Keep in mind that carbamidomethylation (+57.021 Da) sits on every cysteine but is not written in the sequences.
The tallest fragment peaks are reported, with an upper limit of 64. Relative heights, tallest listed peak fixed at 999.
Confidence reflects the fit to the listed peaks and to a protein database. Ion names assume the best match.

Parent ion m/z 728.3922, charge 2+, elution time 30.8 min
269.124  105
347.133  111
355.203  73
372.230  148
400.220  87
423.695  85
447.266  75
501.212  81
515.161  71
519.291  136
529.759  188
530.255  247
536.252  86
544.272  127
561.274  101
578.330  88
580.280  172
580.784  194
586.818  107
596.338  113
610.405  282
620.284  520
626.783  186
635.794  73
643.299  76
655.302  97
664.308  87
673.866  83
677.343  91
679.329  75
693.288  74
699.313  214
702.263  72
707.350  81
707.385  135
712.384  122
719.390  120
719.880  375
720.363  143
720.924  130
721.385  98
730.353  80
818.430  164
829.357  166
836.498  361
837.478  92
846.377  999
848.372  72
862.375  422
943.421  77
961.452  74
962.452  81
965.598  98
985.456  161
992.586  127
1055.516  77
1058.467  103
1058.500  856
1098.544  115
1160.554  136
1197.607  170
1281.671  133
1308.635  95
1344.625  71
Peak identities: y7²⁺ at 423.695; b8²⁺ at 447.266; b5 at 610.405; y5 at 620.284; precursor-H2O²⁺ at 719.390; precursor-NH3²⁺ at 719.880; y7-NH3 at 829.357; b7 at 836.498; y7 at 846.377; y8-NH3 at 985.456; b9 at 992.586; y9-NH3 at 1098.544; y10-NH3 at 1197.607; b11 at 1281.671
Assignment: IQVLRPEGVCER (45%); alternatively IQVIRPEGVCER (45%)
Neutral mass: 1454.770 Da

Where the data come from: The biological material was derived from Adineta vaga. Experimental condition: material: whole animal soluble protein extract. Protein digestion was performed with trypsin. Source instrument: timsTOF Pro.